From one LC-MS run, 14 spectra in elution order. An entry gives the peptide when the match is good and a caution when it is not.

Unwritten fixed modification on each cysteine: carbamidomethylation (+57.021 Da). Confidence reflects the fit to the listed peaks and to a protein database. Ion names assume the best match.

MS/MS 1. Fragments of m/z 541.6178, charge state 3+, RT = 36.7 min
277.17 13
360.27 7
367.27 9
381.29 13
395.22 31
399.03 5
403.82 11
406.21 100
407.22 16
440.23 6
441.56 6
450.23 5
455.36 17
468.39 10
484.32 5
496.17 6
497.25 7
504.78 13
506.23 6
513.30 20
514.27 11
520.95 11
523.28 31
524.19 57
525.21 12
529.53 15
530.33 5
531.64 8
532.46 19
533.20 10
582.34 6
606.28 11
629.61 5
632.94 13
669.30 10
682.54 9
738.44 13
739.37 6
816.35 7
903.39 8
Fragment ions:
mz,ion
582.34,y5
669.30,y6 +S
816.35,y7 +F
903.39,y8 +S
606.28,b5
360.27,b6++ +L
403.82,b7++ +S
520.95,b9++ +FS
738.44,b13++
468.39,b8-H2O++
450.23,a4
395.22,b7-H2O++ or b7-NH3++
Interpretation: HLVQQLSFSYSANK selected as M+1 [0.80]; or none of these [0.20]
Measured neutral mass: 1621.832 Da (M+1 peak)

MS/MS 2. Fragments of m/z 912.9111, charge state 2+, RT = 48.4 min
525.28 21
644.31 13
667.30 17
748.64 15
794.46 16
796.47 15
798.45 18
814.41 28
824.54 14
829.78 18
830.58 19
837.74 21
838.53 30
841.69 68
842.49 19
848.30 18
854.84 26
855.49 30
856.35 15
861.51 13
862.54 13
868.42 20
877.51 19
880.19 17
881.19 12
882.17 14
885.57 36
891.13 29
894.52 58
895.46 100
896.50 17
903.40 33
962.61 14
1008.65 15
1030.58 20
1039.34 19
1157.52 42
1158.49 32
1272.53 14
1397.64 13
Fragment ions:
mz,ion
1157.52,y10
1272.53,y11 +D
841.69,y15++
667.30,b7
1397.64,b14
903.40,precursor-H2O++
1158.49,y10 M+1
Interpretation: AAPQIADPGKDMAMNFM[Oxidation] selected as M+1 [0.25]; or AAPQIADPGKDM[Oxidation]AMNFM selected as M+1 [0.25]; or AAPQIADPGKDMAM[Oxidation]NFM selected as M+1 [0.15]; or none of these [0.35]
Measured neutral mass: 1823.808 Da (M+1 peak)

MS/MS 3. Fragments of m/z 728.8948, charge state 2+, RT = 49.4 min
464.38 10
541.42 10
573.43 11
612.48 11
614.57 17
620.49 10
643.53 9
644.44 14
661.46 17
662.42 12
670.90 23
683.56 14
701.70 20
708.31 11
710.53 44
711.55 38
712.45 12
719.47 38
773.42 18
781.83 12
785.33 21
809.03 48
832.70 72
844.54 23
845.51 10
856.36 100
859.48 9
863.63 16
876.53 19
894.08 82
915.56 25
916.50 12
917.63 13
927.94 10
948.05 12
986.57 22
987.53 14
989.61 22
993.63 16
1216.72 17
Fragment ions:
mz,ion
573.43,y7
644.44,y8 +A
773.42,y9 +E
844.54,y10 +A
915.56,y11 +A
986.57,y12 +A
541.42,b6
612.48,b7 +A
683.56,b8 +A
719.47,precursor-H2O++
845.51,y10 M+1
916.50,y11 M+1
987.53,y12 M+1
Interpretation: SPTALAAAEAAAAAAAK selected as M+1 [0.90]
Calculated mass: 1454.7729 Da
Backbone bonds with an ion: 6 of 16
Source protein: Starch synthase catalytic domain-containing protein (CHLRE_04g215150v5, A0A2K3DTR9)
Measured neutral mass: 1455.775 Da (M+1 peak)

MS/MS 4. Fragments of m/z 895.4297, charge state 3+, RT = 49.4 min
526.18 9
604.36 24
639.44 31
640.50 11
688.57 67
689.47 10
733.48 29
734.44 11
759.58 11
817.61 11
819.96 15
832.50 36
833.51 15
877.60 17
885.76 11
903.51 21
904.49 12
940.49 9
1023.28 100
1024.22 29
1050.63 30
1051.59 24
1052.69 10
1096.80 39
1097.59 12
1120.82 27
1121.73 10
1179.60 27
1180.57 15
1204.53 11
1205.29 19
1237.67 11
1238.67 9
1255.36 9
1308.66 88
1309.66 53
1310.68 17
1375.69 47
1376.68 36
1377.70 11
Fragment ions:
mz,ion
604.36,y4
733.48,y5 +E
832.50,y6 +V
903.51,y7 +A
1050.63,y8 +F
1179.60,y9 +E
1375.69,y11 +PV
688.57,y11++
759.58,y13++ +AA
1023.28,y18++
1096.80,y19++ +F
819.96,y22+++ +AGH
639.44,b6
1237.67,b12
1308.66,b13 +A
817.61,b16++ +PVE
1255.36,b23++
640.50,b6 M+1
734.44,y5 M+1
833.51,y6 M+1
1180.57,y9 M+1
1238.67,b12 M+1
1309.66,b13 M+1
1376.68,y11 M+1
Interpretation: LLAGHFPEGEDAAPVEFAVEYEHR selected as M+1 [0.99]
Calculated mass: 2682.2714 Da
Backbone bonds with an ion: 13 of 23
Source protein: THUMP domain-containing protein (CHLRE_14g629550v5, A0A2K3CYK3)
Measured neutral mass: 2683.267 Da (M+1 peak)

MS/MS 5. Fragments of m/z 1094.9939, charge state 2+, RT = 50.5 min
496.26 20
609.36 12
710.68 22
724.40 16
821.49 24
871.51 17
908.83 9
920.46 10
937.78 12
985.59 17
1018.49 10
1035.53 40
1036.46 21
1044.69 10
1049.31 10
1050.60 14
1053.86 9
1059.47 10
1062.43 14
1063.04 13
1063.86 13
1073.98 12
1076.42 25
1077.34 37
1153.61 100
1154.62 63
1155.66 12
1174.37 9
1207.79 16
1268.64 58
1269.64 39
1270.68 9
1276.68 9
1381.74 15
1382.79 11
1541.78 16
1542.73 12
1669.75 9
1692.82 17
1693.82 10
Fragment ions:
mz,ion
496.26,y4
609.36,y5 +I
724.40,y6 +D
871.51,y7 +F
985.59,y8 +N
1153.61,y10 +PA
1268.64,y11 +D
1381.74,y12 +I
1541.78,y13 +C
1669.75,y14 +Q
920.46,b8
1035.53,b9 +D
1692.82,b15
1018.49,b9-NH3
1036.46,b9 M+1
1154.62,y10 M+1
1269.64,y11 M+1
1382.79,y12 M+1
1542.73,y13 M+1
1693.82,b15 M+1
Interpretation: GQSVM[Oxidation]QCIDPANFDIYTGR selected as M+1 [0.99]
Calculated mass: 2186.9725 Da
Backbone bonds with an ion: 10 of 18
Source protein: Uncharacterized protein (CHLRE_07g321400v5, A0A2K3DJ22)
Measured neutral mass: 2187.973 Da (M+1 peak)

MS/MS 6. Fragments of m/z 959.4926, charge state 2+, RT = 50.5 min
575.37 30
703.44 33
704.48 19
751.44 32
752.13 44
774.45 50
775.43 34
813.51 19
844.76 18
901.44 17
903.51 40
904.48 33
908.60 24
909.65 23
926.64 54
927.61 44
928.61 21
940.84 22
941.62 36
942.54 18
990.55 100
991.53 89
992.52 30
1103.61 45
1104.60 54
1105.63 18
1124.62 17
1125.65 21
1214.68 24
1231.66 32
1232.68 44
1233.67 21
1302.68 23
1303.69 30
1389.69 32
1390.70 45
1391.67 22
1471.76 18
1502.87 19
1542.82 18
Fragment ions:
mz,ion
575.37,y5
703.44,y6 +Q
774.45,y7 +A
903.51,y8 +E
990.55,y9 +S
1103.61,y10 +L
1231.66,y11 +Q
1302.68,y12 +A
1389.69,y13 +S
1502.87,y14 +L
752.13,y14++
813.51,b9
926.64,b10 +L
1214.68,y11-NH3
908.60,b10-H2O
1124.62,b12-H2O
1125.65,b12-NH3
704.48,y6 M+1
Interpretation: AALASLSAQLSEAQEAAER selected as M+2 [0.99]
Calculated mass: 1914.9647 Da
Backbone bonds with an ion: 10 of 18
Source protein: Methyl-accepting transducer domain-containing protein (CHLRE_12g560450v5, A0A2K3D5H8)
Measured neutral mass: 1916.971 Da (M+2 peak)

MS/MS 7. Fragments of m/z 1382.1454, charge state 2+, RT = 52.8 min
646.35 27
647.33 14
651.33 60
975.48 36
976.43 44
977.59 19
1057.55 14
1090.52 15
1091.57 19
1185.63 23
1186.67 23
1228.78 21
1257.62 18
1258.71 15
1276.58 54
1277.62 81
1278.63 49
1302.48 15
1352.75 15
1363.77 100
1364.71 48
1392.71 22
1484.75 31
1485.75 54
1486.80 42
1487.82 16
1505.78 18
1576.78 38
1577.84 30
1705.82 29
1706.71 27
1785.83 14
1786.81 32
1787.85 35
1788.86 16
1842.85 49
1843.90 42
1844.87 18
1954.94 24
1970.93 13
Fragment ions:
mz,ion
646.35,y6
975.48,y9 +TLD
1090.52,y10 +D
1276.58,y11 +W
1970.93,y17
1228.78,y22++
1302.48,y23++ +F
1057.55,b10
1257.62,b12 +EA
1485.75,b14 +LD
1786.81,b16 +WD
1352.75,b13-H2O
647.33,y6 M+1
1258.71,b12 M+1
1486.80,b14 M+1
1787.85,b16 M+1
Interpretation: SAFAATLEQ[Deamidated]HEALDWDTLDEAEAAR selected as M+2 [0.80]; or SAFAATLEQHEALDWDTLDEAEAAR selected as M+3 [0.10]
Source protein: Misato Segment II tubulin-like domain-containing protein (CHLRE_01g043700v5, A0A2K3E7N0)
Measured neutral mass: 2762.276 Da (M+2 peak)

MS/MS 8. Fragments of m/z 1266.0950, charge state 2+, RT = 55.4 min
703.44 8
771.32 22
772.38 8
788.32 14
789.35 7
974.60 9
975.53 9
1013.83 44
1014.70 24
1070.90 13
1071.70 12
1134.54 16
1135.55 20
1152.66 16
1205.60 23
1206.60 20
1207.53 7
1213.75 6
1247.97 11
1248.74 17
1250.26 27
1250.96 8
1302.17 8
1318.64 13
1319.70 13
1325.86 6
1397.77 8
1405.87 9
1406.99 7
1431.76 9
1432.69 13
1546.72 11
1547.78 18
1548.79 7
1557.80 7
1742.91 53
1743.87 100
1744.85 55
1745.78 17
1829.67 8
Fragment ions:
mz,ion
974.60,y8
1134.54,y9 +C
1205.60,y10 +A
1318.64,y11 +L
1431.76,y12 +L
1546.72,y13 +D
1742.91,y15 +PV
1013.83,y18++ +PGE
1152.66,y20++ +YN[Deamidated]
1213.75,b11
1397.77,b13 +LA
1557.80,b14 +C
771.32,b7-H2O
1206.60,y10 M+1
1319.70,y11 M+1
Interpretation: LNYN[Deamidated]PGEPVDLLACGSLEYYDK [0.70]; or LNYNPGEPVDLLACGSLEYYDK selected as M+1 [0.15]; or LN[Deamidated]YNPGEPVDLLACGSLEYYDK [0.05]
Source protein: Eukaryotic translation initiation factor 3 subunit 7 (CHLRE_05g242300v5, A0A2K3DSI2)
Measured neutral mass: 2530.175 Da

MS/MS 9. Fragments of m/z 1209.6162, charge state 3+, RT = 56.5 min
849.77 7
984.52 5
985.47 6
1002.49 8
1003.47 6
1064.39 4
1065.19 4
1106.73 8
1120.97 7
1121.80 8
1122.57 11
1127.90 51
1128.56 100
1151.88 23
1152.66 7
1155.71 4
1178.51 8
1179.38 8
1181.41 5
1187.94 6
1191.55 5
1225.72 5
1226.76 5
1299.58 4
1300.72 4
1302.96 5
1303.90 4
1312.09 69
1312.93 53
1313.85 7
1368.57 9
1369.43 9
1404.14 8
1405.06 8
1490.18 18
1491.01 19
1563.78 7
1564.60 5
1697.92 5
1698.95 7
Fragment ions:
mz,ion
1225.72,y12
1697.92,y16
1064.39,y21++
1178.51,y23++ +DL
1368.57,y27++
1490.18,y30++ +GDA
1127.90,y34+++
1002.49,b11
1121.80,y34-H2O+++
1312.09,y26++ or b29-H2O++
1226.76,y12 M+1
Interpretation: GDAPGTM[Oxidation]GDALPAVDLGTGLTPLYVGAGGLHTCALLR selected as M+3 [0.85]; or none of these [0.15]
Calculated mass: 3622.8124 Da
Backbone bonds with an ion: 8 of 36
Source protein: Regulator of chromosome condensation (CHLRE_08g370900v5, A0A2K3DH76)
Measured neutral mass: 3625.827 Da (M+3 peak)

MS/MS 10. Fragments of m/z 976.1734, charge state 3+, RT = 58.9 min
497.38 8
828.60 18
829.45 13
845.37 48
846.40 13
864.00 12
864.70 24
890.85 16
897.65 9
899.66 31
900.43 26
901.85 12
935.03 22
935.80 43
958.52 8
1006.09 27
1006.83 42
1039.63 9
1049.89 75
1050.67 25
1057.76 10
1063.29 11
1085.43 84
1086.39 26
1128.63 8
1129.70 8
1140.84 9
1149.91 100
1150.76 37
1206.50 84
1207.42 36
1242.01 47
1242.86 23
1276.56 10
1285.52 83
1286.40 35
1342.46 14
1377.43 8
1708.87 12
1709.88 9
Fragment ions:
mz,ion
864.00,y17++
899.66,y18++ +A
935.03,y19++ +A
1049.89,y22++ +SAA
1085.43,y23++ +A
1149.91,y24++ +E
1206.50,y25++ +L
1242.01,y26++ +A
1285.52,y27++ +S
1377.43,y29++ +AL
1057.76,b12
1128.63,b13 +A
1708.87,y17-H2O
1140.84,y24-H2O++
497.38,b6-H2O
1039.63,b12-H2O
958.52,a11
828.60,y16++ or b9
890.85,y18-H2O++ or y18-NH3++
1709.88,y17-H2O M+1
Interpretation: TAALSALEASAAAAAAQAEALREQLGAADGR selected as M+1 [0.60]; or TAALSALEASAAAAAAQAEALREQ[Deamidated]LGAADGR [0.15]; or TAALSALEASAAAAAAQ[Deamidated]AEALREQLGAADGR [0.15]
Source protein: Uncharacterized protein (CHLRE_06g255100v5, A0A2K3DMB8)
Measured neutral mass: 2925.498 Da (M+1 peak)

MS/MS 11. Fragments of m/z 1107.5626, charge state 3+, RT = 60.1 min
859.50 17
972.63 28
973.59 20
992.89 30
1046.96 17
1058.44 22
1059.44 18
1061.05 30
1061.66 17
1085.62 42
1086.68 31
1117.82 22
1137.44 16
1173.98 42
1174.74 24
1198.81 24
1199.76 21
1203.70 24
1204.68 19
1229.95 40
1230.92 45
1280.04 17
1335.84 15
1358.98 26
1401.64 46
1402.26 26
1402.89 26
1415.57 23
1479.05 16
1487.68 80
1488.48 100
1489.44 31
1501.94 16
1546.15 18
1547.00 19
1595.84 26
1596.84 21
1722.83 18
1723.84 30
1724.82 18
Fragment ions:
mz,ion
859.50,y8
972.63,y9 +I
1085.62,y10 +I
1198.81,y11 +L
1335.84,y12 +H
1595.84,y14 +PY
1229.95,y20++
1358.98,y22++ +EE
1415.57,y23++ +L
1546.15,y25++ +DF
1203.70,b9
1723.84,b13
1061.05,b16++ +PYH
1117.82,b17++ +L
1173.98,b18++ +I
1230.92,b19++ +I
1280.04,b20++ +V
1401.64,b22++ +QD
1487.68,b24++ +GD
992.89,b15++ or y24+++
1058.44,b26+++ or y18++
973.59,y9 M+1
1086.68,y10 M+1
1199.76,y11 M+1
1204.68,b9 M+1
1596.84,y14 M+1
Interpretation: NLDFLEEWRPFFQ[Deamidated]PYHLIIVQDGDPTK selected as M+2 [0.85]; or none of these [0.15]
Calculated mass: 3317.6397 Da
Backbone bonds with an ion: 14 of 26
Source protein: UDP-arabinopyranose mutase (EZY11, A2PZC2)
Measured neutral mass: 3319.666 Da (M+2 peak)

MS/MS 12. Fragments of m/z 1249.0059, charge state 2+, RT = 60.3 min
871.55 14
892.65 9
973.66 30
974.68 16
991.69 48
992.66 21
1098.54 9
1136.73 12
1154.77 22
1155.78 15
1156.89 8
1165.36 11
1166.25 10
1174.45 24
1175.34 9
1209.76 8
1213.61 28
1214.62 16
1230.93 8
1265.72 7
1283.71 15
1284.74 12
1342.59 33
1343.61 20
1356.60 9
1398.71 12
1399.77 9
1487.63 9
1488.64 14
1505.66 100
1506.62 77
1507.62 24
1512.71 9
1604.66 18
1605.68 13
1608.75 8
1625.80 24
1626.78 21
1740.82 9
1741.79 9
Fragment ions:
mz,ion
871.55,y7
1098.54,y9 +NL
1213.61,y10 +D
1342.59,y11 +E
1505.66,y12 +Y
1604.66,y13 +V
892.65,b9
991.69,b10 +V
1154.77,b11 +Y
1283.71,b12 +E
1398.71,b13 +D
1512.71,b14 +N
1625.80,b15 +L
1740.82,b16 +D
1487.63,y12-H2O
1488.64,y12-NH3
973.66,b10-H2O
1136.73,b11-H2O
1265.72,b12-H2O
1608.75,b15-NH3
974.68,b10-H2O M+1
992.66,b10 M+1
1155.78,b11 M+1
1214.62,y10 M+1
1284.74,b12 M+1
1343.61,y11 M+1
1399.77,b13 M+1
1506.62,y12 M+1
1605.68,y13 M+1
1626.78,b15 M+1
1741.79,b16 M+1
Interpretation: GLSAGLDDYVYEDNLDNDDDFM selected as M+1 [0.90]
Calculated mass: 2494.9958 Da
Backbone bonds with an ion: 8 of 21
Source protein: Uncharacterized protein (CHLRE_06g308850v5, A0A2K3DRI2)
Measured neutral mass: 2495.997 Da (M+1 peak)

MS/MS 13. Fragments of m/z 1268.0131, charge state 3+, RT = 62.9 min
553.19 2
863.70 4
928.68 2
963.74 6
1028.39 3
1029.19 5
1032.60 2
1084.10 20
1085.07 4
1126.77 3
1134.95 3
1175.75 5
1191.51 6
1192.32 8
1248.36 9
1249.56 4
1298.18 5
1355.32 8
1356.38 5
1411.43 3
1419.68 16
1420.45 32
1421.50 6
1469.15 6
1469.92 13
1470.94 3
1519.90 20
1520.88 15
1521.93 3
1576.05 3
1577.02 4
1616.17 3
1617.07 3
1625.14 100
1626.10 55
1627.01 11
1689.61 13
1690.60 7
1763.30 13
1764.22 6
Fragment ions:
mz,ion
928.68,y17++
1028.39,y19++ +EA
1134.95,y21++ +VI
1191.51,y22++ +N
1248.36,y23++ +L
1519.90,y28++
1625.14,y30++ +PI
1689.61,y31++ +E
1763.30,y32++ +F
1175.75,y32+++
553.19,b4
1419.68,b12 or y26++
Interpretation: LYFEPITVEDVLNVIEAERPEGVIVQ[Deamidated]FGGQTPLK selected as M+1 [0.40]; or LYFEPITVEDVLNVIEAERPEGVIVQFGGQ[Deamidated]TPLK selected as M+1 [0.35]; or LYFEPITVEDVLN[Deamidated]VIEAERPEGVIVQFGGQTPLK selected as M+1 [0.05]; or none of these [0.20]
Measured neutral mass: 3801.017 Da (M+1 peak)

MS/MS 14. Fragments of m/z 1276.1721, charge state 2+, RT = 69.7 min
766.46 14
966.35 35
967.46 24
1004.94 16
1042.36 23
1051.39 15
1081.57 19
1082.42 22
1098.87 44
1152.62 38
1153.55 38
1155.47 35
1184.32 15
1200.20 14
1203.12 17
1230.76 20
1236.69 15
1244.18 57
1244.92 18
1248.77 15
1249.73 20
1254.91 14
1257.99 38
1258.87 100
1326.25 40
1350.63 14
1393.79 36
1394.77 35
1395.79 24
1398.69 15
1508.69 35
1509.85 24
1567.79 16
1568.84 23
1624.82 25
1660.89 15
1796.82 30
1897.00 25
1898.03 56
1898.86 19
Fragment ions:
mz,ion
766.46,y6
966.35,y8 +AE
1081.57,y9 +D
1152.62,y10 +A
1393.79,y12 +LK
1508.69,y13 +D
1897.00,y17
1098.87,y19++ +LW
1155.47,y20++ +I
1398.69,b12
1898.03,b17
1567.79,b14-NH3
967.46,y8 M+1
1394.77,y12 M+1
1509.85,y13 M+1
1898.86,b17 M+1
Interpretation: QLILWTTADDLKADAEIMTVFR selected as M+1 [0.90]
Calculated mass: 2549.3200 Da
Backbone bonds with an ion: 10 of 21
Source protein: Protein disulfide-isomerase (PDI, O48949)
Measured neutral mass: 2550.330 Da (M+1 peak)

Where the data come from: The sample is from Chlamydomonas reinhardtii. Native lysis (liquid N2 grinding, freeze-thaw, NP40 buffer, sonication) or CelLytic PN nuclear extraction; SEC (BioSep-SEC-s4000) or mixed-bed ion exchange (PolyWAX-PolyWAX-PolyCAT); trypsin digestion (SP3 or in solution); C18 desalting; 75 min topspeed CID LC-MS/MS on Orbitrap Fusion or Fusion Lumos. Conditions of this sample: run type: fraction series; material: whole cells; fraction: 50. Proteolysis was carried out with trypsin. MS2 fragmentation method: CID. The fragment scans are low resolution (about ±0.5 m/z).